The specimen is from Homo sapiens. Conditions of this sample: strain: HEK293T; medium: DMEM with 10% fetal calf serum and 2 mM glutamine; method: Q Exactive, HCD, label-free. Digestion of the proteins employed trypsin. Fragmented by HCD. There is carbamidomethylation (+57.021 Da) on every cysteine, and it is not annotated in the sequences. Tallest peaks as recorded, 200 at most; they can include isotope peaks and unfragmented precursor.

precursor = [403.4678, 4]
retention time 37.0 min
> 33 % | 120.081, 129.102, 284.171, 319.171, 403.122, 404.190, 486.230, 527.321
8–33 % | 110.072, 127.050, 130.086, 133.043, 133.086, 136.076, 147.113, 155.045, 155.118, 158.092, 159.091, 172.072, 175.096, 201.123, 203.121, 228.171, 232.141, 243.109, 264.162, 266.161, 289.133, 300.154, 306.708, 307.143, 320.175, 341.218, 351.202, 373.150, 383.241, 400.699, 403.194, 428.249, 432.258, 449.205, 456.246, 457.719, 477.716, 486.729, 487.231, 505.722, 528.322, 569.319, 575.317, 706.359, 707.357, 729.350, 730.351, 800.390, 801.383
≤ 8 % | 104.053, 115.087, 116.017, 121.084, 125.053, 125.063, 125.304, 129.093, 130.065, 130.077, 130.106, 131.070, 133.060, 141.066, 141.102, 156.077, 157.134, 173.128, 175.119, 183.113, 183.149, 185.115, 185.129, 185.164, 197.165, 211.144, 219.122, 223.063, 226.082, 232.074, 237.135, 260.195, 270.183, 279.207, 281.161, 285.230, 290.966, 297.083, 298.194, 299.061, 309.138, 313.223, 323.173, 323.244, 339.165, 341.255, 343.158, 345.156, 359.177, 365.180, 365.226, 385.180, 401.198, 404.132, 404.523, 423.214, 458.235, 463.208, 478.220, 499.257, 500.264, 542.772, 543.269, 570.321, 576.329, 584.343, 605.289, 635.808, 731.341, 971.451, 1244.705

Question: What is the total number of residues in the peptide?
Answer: Peptide length = 14 residues.

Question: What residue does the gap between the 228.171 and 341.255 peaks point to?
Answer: The residue matching the gap of 113.084 is leucine or isoleucine (L/I), residue mass 113.084.

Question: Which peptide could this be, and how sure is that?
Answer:
  VKIADLGNACWVHK | 99%

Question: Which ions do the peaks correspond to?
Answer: 110.072 -> imm H; 129.102 -> y1-H2O+; 130.086 -> y1-NH3+; 133.043 -> imm C(cam); 147.113 -> y1+; 159.091 -> imm W; 211.144 -> b2-NH3+; 228.171 -> b2+; 243.109 -> internal-GNA; 264.162 -> b5++; 266.161 -> y2-H2O+; 284.171 -> y2+; 300.154 -> internal-IAD; 313.223 -> internal-KIA; 323.244 -> b3-H2O+; 341.255 -> b3+; 365.180 -> y5++; 383.241 -> y3+; 400.699 -> y6++; 401.198 -> y6++ isotope; 423.214 -> internal-WVH; 428.249 -> internal-KIAD; 449.205 -> y7-NH3++; 457.719 -> y7++; 477.716 -> y8-NH3++; 478.220 -> y8-NH3++ isotope; 486.230 -> y8++; 486.729 -> y8++ isotope; 487.231 -> y8++ 2nd isotope; 527.321 -> b5+; 528.322 -> b5+ isotope; 542.772 -> y9++; 543.269 -> y9++ isotope; 569.319 -> y4+; 570.321 -> y4+ isotope; 635.808 -> y11++; 729.350 -> y5+; 730.351 -> y5+ isotope; 800.390 -> y6+; 971.451 -> y8+

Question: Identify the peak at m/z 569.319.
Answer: Peak m/z 569.319 -> y4+: the last 4 residues (WVHK), charge 1+.